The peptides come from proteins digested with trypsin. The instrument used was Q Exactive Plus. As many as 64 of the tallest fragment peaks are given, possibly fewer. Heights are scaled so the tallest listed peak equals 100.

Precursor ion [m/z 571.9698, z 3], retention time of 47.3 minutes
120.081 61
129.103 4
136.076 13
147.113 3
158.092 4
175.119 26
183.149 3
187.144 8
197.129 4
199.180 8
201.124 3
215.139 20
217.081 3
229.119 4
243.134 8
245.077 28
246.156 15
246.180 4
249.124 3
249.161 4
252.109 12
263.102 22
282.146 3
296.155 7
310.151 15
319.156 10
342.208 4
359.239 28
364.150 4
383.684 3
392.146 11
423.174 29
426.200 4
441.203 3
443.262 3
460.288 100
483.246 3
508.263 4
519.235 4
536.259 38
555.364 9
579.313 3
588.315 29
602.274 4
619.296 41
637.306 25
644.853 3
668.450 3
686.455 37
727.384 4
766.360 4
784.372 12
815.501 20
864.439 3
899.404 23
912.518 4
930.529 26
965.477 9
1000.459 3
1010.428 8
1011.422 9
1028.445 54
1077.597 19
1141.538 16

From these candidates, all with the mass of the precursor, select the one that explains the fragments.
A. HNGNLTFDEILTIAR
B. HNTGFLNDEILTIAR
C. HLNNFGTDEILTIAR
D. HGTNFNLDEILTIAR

Option A. Matching the b and y ions to the spectrum gives 17 for A, 12 for B, 11 for C and 11 for D.

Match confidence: 0.99
Marked peaks: 460.288: y4; 120.081: immonium F; 1028.445: b9; 619.296: b6-H2O; 536.259: b5; 686.455: y6; 423.174: b4; 245.077: internal DE; 359.239: y3; 930.529: y8; 175.119: y1; 637.306: b6; 899.404: b8; 263.102: internal FD; 215.139: internal LT; 815.501: y7; 1077.597: y9; 1141.538: b10; 310.151: b6-H2O²⁺; 246.156: y2; 252.109: b2; 784.372: b7; 392.146: internal FDE; 319.156: b6²⁺; 555.364: y5-H2O; 1011.422: b9-NH3; 187.144: internal LT-CO; 243.134: internal EI; 1010.428: b9-H2O; 364.150: internal TFD; 519.235: b5-NH3; 508.263: a5; 158.092: y1-NH3; 766.360: b7-H2O; 197.129: internal LT-H2O; 912.518: y8-H2O; 441.203: b8-H2O²⁺; 668.450: y6-H2O; 443.262: y4-NH3; 383.684: b7-H2O²⁺; 249.124: internal TF; 217.081: internal DE-CO